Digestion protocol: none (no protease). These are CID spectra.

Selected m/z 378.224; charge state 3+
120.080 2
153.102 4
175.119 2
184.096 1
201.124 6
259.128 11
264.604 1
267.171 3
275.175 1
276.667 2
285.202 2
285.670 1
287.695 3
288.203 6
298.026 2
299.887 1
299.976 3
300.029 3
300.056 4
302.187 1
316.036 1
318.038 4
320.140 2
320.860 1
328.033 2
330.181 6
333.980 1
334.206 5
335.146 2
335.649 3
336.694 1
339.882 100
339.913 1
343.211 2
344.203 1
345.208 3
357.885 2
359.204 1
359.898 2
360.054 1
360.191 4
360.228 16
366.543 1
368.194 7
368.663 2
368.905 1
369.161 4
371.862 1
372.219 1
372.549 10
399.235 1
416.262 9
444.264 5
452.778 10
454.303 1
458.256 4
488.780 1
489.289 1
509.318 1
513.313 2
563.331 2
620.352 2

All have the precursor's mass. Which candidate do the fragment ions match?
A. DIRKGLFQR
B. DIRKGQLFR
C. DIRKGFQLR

The answer is C, DIRKGFQLR.

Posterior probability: 99%
Fragment matches:
120.080 → F immonium
175.119 → y1
201.124 → a2
276.667 → b5-H2O(2+)
285.670 → b5(2+)
288.203 → y2
302.187 → y7(3+)
339.882 → y8(3+)
359.204 → b6(2+)
368.194 → b3-NH3
372.219 → p-H2O(3+)
372.549 → p-NH3(3+)
399.235 → y3-NH3
416.262 → y3
444.264 → y7-NH3(2+)
452.778 → y7(2+)
509.318 → y8(2+)
513.313 → b4
563.331 → y4
620.352 → y5